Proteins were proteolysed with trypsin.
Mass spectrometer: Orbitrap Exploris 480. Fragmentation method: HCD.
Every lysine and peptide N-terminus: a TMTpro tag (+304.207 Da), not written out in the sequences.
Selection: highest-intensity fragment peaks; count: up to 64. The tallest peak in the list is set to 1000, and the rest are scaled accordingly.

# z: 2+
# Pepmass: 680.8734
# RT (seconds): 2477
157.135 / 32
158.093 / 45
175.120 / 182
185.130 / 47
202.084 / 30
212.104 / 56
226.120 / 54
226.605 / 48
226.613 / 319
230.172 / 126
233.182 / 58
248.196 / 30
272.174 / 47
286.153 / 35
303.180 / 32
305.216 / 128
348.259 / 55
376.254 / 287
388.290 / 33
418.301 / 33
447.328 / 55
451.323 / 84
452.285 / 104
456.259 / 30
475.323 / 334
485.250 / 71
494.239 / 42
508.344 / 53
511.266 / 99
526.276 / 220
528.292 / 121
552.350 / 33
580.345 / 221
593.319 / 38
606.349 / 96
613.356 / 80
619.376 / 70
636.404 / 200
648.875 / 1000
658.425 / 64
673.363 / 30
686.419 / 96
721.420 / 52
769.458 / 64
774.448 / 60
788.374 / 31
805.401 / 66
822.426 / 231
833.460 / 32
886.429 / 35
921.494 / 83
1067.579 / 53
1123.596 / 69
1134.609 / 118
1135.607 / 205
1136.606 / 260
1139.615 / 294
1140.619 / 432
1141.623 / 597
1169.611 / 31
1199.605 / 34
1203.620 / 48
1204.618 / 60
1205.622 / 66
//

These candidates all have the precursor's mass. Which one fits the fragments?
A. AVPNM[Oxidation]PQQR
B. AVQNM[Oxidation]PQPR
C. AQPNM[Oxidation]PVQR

AVPNM[Oxidation]PQQR, labeled A. Number of matched b and y ions: 8 for A, 5 for B and 3 for C.

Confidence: 99%
Identified fragments:
- y1-NH3, 158.093
- y1, 175.120
- y2-NH3, 286.153
- y2, 303.180
- cleaved tag, 305.216
- a1, 348.259
- b1, 376.254
- a2, 447.328
- b2, 475.323
- y4-NH3, 511.266
- y4, 528.292
- precursor-CH4SO²⁺, 648.875
- a4, 658.425
- b4, 686.419
- b5-CH4SO, 769.458
- y7-CH4SO, 822.426
- b5, 833.460
- y7, 886.429
- y8-CH4SO, 921.494
- b8-NH3, 1169.611